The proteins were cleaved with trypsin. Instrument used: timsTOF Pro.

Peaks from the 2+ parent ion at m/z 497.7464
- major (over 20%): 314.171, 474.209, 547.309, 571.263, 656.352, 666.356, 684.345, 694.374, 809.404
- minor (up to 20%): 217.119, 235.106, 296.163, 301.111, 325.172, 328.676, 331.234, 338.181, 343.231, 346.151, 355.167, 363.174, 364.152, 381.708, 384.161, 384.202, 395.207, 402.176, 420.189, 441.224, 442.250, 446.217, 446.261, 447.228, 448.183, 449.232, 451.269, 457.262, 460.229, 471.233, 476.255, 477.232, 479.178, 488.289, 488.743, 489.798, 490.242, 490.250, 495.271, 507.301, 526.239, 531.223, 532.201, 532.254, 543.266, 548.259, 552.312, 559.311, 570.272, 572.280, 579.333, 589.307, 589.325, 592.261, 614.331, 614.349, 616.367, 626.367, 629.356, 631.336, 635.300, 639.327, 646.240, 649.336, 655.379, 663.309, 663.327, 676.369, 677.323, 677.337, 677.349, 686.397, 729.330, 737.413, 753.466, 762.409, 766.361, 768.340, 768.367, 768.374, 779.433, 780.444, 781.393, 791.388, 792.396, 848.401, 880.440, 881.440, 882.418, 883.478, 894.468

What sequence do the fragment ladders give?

Precursor: m/z 497.7464; charge: 2+; neutral mass: 993.478 Da.

y ions read from the C-terminal end; the starting point is water plus a proton (19.018):
y? 331.234: +312.216 = maybe R + R
y? 446.261: +115.027 = D
y? 547.309: +101.048 = T
y? 694.374: +147.065 = F
y? 809.404: +115.030 = D
y? 880.440: +71.036 = A
Beyond the last y ion, up to the whole peptide (MH+): 114.05 = maybe N, or G + G

We read the b series from the N-terminus, starting from a proton (1.007):
b? 301.111: +300.104 = a gap, perhaps H + Y, or N + W
b? 448.183: +147.072 = F

That gives [gap 114.05]ADFTD[gap 312.216]; these steps do not settle the rest.

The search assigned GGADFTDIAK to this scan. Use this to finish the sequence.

GG accounts for the 114.05 gap (calc. 114.043).
IAK accounts for the 312.216 gap (calc. 312.216).
Calculated mass 993.477 Da; observed 993.478 Da.

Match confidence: 0.99
Peak assignments: 301.11 is b4; 331.23 is y3; 364.15 is int(DFT); 420.19 is a5; 446.26 is y4; 448.18 is b5; 460.23 is y9-H2O²⁺; 477.23 is int(FTDI); 479.18 is int(DFTD); 488.74 is parent-H2O²⁺; 531.22 is b6-H2O; 547.31 is y5; 676.37 is y6-H2O; 677.35 is y6-NH3; 694.37 is y6; 791.39 is y7-H2O; 809.40 is y7; 880.44 is y8